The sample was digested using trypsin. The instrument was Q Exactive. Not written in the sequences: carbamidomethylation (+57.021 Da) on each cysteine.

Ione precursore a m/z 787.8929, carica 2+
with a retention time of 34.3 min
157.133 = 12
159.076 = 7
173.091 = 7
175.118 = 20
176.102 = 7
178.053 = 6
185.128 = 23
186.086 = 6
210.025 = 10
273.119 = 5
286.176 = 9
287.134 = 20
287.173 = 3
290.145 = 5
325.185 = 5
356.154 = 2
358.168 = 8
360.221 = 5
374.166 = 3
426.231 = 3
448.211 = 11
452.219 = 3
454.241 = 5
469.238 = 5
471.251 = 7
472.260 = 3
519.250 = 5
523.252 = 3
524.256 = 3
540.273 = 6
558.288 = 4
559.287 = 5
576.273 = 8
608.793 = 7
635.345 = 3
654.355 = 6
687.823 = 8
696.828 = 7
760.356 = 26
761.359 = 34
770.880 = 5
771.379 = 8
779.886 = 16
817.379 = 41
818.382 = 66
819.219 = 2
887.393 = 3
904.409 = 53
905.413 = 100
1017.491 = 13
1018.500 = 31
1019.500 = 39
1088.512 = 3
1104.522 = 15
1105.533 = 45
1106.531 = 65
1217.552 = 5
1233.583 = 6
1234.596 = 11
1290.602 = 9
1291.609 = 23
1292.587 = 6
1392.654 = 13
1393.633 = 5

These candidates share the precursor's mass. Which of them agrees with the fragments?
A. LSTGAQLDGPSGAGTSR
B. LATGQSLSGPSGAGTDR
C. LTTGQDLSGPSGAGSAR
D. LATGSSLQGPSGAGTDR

B = LATGQSLSGPSGAGTDR.

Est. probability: 0.99
Ion assignments: 157.133 (a2), 175.118 (y1), 185.128 (b2), 186.086 (internal-GAG), 273.119 (y2-NH3), 286.176 (b3), 287.134 (internal-TGQ), 290.145 (y2), 325.185 (b4-H2O), 358.168 (internal-ATGQ), 374.166 (y3-NH3), 448.211 (y4), 471.251 (b5), 519.250 (y5), 540.273 (b6-H2O), 558.288 (b6), 576.273 (y6), 760.356 (y8), 817.379 (y9), 887.393 (y10-NH3), 904.409 (y10), 1017.491 (y11), 1104.522 (y12)